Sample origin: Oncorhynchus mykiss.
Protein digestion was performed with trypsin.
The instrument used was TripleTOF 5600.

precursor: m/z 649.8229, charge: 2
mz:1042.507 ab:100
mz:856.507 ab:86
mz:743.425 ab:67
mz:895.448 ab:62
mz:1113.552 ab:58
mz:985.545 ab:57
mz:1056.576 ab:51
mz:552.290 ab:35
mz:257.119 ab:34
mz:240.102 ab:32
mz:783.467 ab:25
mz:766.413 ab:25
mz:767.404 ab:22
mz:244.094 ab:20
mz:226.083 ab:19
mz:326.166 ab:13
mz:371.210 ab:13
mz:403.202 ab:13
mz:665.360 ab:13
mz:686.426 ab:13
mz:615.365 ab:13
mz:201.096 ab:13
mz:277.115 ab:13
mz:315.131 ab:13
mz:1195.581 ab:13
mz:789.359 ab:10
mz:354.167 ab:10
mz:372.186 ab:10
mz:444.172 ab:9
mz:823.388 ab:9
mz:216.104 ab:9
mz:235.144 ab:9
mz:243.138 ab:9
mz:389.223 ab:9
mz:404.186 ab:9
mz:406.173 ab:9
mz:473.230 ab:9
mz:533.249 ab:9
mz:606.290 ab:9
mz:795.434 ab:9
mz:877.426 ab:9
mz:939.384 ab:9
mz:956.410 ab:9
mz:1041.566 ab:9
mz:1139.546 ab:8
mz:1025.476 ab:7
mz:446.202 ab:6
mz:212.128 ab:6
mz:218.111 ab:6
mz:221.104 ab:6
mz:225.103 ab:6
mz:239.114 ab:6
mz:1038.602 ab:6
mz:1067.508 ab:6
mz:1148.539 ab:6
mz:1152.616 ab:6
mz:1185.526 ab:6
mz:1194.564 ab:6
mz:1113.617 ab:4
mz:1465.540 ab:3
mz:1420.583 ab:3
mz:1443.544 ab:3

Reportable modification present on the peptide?
None to report.

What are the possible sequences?
NAAFETLYQNK
Match confidence: 0.99

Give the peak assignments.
{"y5": 665.36, "y6": 766.41, "y7": 895.45, "y8": 1042.51, "y9": 1113.55, "b4": 404.19, "y3-17": 372.19, "y7-18": 877.43, "y8-17": 1025.48, "b3-18": 239.11, "b3-17": 240.10, "internal YQN": 406.17}

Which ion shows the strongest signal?
For m/z 1042.507, the assignment is y8: the last 8 residues (FETLYQNK), charge 1+.

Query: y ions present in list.
y5, y6, y7, y8 and y9.

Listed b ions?
b4.